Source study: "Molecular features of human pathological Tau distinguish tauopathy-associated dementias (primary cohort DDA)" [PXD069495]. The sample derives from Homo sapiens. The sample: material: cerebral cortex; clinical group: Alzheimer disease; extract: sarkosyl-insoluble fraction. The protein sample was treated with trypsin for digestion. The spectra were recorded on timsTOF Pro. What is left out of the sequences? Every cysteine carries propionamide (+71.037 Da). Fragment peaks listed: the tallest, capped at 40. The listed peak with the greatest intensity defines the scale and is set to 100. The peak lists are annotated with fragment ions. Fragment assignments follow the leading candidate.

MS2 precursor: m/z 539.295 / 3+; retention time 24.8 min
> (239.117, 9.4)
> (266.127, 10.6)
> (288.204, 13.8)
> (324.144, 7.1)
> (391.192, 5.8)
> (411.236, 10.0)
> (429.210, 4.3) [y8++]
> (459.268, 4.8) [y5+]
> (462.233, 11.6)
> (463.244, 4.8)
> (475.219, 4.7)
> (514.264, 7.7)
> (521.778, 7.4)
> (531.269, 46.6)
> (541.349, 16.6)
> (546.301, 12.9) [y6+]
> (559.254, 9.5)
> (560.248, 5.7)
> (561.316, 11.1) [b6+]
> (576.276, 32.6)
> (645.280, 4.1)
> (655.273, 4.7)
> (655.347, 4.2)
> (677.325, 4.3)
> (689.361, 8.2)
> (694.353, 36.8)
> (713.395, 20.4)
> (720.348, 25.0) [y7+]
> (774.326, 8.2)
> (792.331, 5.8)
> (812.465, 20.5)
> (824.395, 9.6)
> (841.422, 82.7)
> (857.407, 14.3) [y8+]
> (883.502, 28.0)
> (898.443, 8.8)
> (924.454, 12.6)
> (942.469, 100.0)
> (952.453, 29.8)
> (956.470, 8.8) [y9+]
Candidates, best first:
1) HAVGPVVVHCSAGVGR, probability 0.90
Mods: only the fixed ones | Calculated mass: 1614.8413 Da | Explained intensity: 12% | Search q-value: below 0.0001 | Protein match: Receptor-type tyrosine-protein phosphatase zeta (PTPRZ1, P23471) | Taxon: Homo sapiens | Precursor neutral mass: 1614.863 Da | Order taken from the database: H1-V6, A12-R16